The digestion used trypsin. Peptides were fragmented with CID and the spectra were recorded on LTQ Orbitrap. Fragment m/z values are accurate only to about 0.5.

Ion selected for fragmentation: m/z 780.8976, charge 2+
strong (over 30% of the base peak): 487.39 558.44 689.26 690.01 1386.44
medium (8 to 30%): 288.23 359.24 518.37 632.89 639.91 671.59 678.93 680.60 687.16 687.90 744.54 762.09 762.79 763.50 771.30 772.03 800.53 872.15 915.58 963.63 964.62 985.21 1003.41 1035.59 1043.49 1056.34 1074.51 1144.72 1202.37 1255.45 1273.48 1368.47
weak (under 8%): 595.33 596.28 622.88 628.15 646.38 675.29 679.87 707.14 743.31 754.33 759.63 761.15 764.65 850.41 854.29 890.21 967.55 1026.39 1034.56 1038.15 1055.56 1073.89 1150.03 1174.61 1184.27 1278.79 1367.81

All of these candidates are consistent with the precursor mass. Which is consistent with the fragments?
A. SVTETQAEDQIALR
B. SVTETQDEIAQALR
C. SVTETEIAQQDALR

Pick B, SVTETQDEIAQALR.

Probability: 99%
Identified fragments: 359.24 is y(3) | 487.39 is y(4) | 558.44 is y(5) | 671.59 is y(6) | 800.53 is y(7) | 915.58 is y(8) | 1043.49 is y(9) | 1144.72 is y(10) | 687.90 is y(12)++ | 518.37 is b(5) | 646.38 is b(6) | 761.15 is b(7) | 890.21 is b(8) | 1003.41 is b(9) | 1074.51 is b(10) | 1202.37 is b(11) | 1386.44 is b(13) | 1026.39 is y(9)-NH3 | 678.93 is y(12)-H2O++ | 743.31 is b(7)-H2O | 1056.34 is b(10)-H2O | 1174.61 is a(11) | 288.23 is y(2) or b(3) | 1255.45 is b(12)-H2O or y(11)-H2O | 1273.48 is b(12) or y(11) | 772.03 is precursor-H2O++